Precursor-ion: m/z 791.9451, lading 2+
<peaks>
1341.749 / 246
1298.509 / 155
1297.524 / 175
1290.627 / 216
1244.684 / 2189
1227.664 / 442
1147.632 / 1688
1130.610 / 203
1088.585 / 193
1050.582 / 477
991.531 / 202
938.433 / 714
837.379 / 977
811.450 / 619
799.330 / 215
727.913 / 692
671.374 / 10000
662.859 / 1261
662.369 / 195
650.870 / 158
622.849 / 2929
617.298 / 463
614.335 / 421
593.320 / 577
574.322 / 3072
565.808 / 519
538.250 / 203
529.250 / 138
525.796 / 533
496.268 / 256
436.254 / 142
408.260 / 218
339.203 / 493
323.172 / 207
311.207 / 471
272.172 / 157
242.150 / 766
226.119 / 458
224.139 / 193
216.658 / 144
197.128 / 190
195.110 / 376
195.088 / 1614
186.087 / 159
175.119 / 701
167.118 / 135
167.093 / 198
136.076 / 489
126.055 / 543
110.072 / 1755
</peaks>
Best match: GALPPPPAAPAGSARPR, 99%
Mods: none
Molecular formula: C70H115N23O19
Monoisotopic mass: 1581.8740 Da
Mass error: +1.1 ppm
Share of listed intensity explained: 74%
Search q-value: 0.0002
From protein: Mixed type I polyketide synthase-non ribosomal peptide synthetase (FRAAL1880, Q0RPK1)
Stretches of unproven order: G1-A2, P7-A9, P10-R15
Matched peaks: [(175.119, "y(1)"), (272.172, "y(2)"), (811.450, "y(8)"), (1050.582, "y(11)"), (525.796, "y(11)++"), (1147.632, "y(12)"), (574.322, "y(12)++"), (1244.684, "y(13)"), (622.849, "y(13)++"), (1341.749, "y(14)"), (671.374, "y(14)++"), (727.913, "y(15)++"), (242.150, "b(3)"), (339.203, "b(4)"), (436.254, "b(5)"), (1130.610, "y(12)-NH3"), (565.808, "y(12)-NH3++"), (1227.664, "y(13)-NH3"), (614.335, "y(13)-NH3++"), (662.369, "y(14)-H2O++"), (662.859, "y(14)-NH3++"), (224.139, "b(3)-H2O"), (311.207, "a(4)"), (408.260, "a(5)"), (226.119, "internal-PAG")]

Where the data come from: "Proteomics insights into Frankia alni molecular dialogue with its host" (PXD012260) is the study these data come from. organism=Frankia alni ACN14a. Conditions of this sample: strain: ACN14a. Proteolysis was carried out with trypsin. Measurements were performed with Q Exactive as the instrument.